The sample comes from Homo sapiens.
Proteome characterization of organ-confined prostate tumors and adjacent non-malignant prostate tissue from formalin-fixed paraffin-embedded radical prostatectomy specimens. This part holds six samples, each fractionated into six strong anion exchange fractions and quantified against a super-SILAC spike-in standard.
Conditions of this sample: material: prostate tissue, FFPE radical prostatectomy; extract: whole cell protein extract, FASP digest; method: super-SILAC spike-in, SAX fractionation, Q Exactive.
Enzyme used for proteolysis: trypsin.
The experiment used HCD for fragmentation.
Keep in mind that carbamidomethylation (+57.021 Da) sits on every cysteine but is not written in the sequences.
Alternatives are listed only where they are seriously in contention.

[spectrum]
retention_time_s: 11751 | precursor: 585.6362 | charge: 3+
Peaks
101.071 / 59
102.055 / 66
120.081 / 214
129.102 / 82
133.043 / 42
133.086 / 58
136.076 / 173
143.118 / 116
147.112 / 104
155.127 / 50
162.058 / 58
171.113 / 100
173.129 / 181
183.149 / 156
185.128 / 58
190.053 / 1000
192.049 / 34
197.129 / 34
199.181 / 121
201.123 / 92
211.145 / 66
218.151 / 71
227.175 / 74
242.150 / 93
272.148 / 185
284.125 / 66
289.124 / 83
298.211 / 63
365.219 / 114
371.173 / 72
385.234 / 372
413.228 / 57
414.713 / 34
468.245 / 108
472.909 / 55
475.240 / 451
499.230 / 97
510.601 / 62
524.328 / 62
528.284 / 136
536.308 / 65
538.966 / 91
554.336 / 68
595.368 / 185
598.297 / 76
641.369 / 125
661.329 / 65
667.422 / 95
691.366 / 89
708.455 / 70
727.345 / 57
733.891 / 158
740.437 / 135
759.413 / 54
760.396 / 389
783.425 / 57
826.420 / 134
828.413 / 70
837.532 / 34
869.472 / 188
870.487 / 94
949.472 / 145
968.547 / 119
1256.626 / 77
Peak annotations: y1 147.11 | y2 218.15 | y3 365.22 | y4 528.28 | y5 641.37 | y6 740.44 | y7 869.47 | y8 968.55 | y10 1256.63 | y12++ 733.89 | y13++ 783.43 | b1 190.05 | b2 289.12 | y1-H2O 129.10 | y2-NH3 201.12 | a1 162.06 | internal-PLC 371.17 | internal-PLCQVE 727.35 | immonium Q 101.07 | immonium E 102.06 | immonium F 120.08 | immonium C(cam) 133.04 | immonium Y 136.08
Suggested sequence: (+42.01)-M(+15.99)VPLCQVEVLYFAK
Confidence: high, 99%
Lower-ranked matches: n/a
Modifications: acetylation on the N-terminus and oxidation on M1
Elemental formula: C81H127N17O22S2
Theoretical neutral mass: 1753.8783 Da
Explained intensity: 42%
Cleavages seen: 11 of 13
From protein: Molybdopterin synthase sulfur carrier subunit (MOCS2, O96033)
Protein's organism: Homo sapiens